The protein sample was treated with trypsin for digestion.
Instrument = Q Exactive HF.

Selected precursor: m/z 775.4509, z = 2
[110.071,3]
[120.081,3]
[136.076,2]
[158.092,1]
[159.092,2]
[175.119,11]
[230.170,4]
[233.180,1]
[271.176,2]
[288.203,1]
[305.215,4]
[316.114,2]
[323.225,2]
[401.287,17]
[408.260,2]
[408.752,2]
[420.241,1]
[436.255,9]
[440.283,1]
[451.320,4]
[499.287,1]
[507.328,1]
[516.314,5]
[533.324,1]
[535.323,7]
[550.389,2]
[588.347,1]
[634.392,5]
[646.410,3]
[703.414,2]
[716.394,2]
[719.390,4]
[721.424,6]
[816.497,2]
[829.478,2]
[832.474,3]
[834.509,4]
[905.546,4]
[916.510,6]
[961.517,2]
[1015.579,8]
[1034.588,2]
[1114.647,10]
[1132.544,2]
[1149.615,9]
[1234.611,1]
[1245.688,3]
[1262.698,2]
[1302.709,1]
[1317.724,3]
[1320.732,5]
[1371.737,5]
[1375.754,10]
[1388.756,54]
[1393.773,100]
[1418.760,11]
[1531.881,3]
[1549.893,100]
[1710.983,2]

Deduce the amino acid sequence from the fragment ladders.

Neutral precursor mass: 1548.887 Da, from m/z 775.4509 at charge 2+.

We read the y series from the C-terminus, starting from water plus a proton (19.018):
y1 175.119: +156.101 = R
y2 288.203: +113.084 = L/I
y3 401.287: +113.084 = L/I
y4 516.314: +115.027 = D
y6 716.394: +200.080 = maybe A + E; order not shown
y7 829.478: +113.084 = L/I
y8 916.510: +87.032 = S
y9 1015.579: +99.069 = V
y10 1114.647: +99.068 = V
From the last y ion to the whole peptide (MH+): 435.25 = M with the terminal +304.21

Series: b; read from: N-terminus; start: a proton (1.007):
b1 436.255: +435.248 = M with the terminal +304.21
b2 535.323: +99.068 = V
b3 634.392: +99.069 = V
b4 721.424: +87.032 = S
b5 834.509: +113.085 = L/I
b6 905.546: +71.037 = A
b7 1034.588: +129.042 = E
b8 1149.615: +115.027 = D
b9 1262.698: +113.083 = L/I
Delta (MH+ - H2O - last b): 269.19 = maybe L/I + R; order not shown

Peptide matched to the spectrum: (tmtpro)-MVVSIAEDLLR, computed mass 1548.887 Da. The steps do not tell L from I, so the letters chosen there are not shown by the ladders.

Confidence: 0.99
Identified fragments: 175.119 = y1 | 288.203 = y2 | 401.287 = y3 | 516.314 = y4 | 716.394 = y6 | 829.478 = y7 | 916.510 = y8 | 1015.579 = y9 | 1114.647 = y10 | 436.255 = b1 | 535.323 = b2 | 634.392 = b3 | 721.424 = b4 | 834.509 = b5 | 905.546 = b6 | 1034.588 = b7 | 1149.615 = b8 | 1262.698 = b9 | 158.092 = y1-NH3 | 271.176 = y2-NH3 | 499.287 = y4-NH3 | 703.414 = b4-H2O | 816.497 = b5-H2O | 408.260 = a1 | 507.328 = a2 | 1549.893 = parent | 316.114 = int. AED | 305.215 = tag ion